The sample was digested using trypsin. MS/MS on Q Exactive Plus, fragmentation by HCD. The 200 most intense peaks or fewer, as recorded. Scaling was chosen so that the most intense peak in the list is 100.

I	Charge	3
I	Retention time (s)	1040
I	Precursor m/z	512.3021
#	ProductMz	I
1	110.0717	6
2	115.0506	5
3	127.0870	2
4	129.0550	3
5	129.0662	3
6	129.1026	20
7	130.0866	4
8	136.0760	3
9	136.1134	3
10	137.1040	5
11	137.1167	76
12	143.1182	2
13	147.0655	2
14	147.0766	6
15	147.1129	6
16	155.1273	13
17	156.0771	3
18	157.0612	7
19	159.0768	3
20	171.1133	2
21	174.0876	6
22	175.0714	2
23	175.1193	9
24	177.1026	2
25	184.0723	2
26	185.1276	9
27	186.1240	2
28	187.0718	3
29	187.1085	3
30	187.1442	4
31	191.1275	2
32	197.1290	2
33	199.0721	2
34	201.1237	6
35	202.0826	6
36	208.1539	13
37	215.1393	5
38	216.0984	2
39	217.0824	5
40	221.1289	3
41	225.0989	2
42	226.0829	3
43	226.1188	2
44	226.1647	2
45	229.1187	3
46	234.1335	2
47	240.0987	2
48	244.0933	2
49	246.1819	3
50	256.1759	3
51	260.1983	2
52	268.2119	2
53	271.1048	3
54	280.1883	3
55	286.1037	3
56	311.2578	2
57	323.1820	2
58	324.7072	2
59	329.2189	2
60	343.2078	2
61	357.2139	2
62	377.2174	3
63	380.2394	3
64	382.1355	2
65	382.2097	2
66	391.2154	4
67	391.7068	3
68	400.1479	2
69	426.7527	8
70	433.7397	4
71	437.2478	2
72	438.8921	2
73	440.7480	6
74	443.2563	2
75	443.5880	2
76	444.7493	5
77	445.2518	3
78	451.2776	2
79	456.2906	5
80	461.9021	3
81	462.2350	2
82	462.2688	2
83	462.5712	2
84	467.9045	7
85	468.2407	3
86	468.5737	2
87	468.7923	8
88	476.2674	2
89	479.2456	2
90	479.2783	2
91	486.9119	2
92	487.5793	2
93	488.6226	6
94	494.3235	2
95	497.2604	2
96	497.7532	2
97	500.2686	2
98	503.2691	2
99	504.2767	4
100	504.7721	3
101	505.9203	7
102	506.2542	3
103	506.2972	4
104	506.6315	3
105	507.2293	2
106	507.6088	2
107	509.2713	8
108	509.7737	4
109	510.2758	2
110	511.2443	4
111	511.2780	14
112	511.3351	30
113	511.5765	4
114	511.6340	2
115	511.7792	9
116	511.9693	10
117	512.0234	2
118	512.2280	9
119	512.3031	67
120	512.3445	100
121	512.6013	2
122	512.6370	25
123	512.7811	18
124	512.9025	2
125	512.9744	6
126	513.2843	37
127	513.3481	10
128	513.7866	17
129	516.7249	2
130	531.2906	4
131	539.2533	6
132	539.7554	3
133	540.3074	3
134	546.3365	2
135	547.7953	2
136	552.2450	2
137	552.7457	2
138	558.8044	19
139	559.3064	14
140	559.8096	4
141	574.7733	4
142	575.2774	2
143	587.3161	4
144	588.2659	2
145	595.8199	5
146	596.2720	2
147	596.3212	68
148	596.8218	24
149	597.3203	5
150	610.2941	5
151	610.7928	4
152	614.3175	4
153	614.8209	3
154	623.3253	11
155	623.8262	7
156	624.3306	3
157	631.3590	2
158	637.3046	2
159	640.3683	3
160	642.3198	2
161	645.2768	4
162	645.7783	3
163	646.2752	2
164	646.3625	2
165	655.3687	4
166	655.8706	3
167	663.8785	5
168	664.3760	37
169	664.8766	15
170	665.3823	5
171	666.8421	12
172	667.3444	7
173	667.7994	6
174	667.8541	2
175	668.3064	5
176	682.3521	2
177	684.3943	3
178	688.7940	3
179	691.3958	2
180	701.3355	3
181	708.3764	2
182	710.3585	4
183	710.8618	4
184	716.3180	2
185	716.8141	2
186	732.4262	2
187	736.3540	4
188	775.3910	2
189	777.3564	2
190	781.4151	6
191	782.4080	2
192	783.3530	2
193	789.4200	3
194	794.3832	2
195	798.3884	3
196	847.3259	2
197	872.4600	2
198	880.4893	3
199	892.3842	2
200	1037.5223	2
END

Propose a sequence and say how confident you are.
AK(+8.01)K(+8.01)PLDR(+10.01)EDISTK(+8.01) (near certain, 99%)

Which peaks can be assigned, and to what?
m/z 155.1273: y1
m/z 256.1759: y2
m/z 343.2078: y3
m/z 456.2906: y4
m/z 433.7397: y7++
m/z 547.7953: y9++
m/z 596.3212: y10++
m/z 664.3760: y11++
m/z 443.2563: y11+++
m/z 732.4262: y12++
m/z 488.6226: y12+++
m/z 208.1539: b2
m/z 540.3074: b9++
m/z 640.3683: b11++
m/z 137.1167: y1-H2O
m/z 682.3521: y6-H2O
m/z 587.3161: y10-H2O++
m/z 655.3687: y11-H2O++
m/z 191.1275: b2-NH3
m/z 631.3590: b11-H2O++
m/z 506.2972: prec-H2O+++
m/z 512.3031: prec+++
m/z 736.3540: int. PLDR(+10.01)ED
m/z 443.5880: y11+++ 13C
m/z 506.6315: prec-H2O+++ 13C
m/z 512.6370: prec+++ 13C
m/z 512.9744: prec+++ 13C2
m/z 596.8218: y10++ 13C
m/z 597.3203: y10++ 13C2
m/z 655.8706: y11-H2O++ 13C
m/z 664.8766: y11++ 13C
m/z 665.3823: y11++ 13C2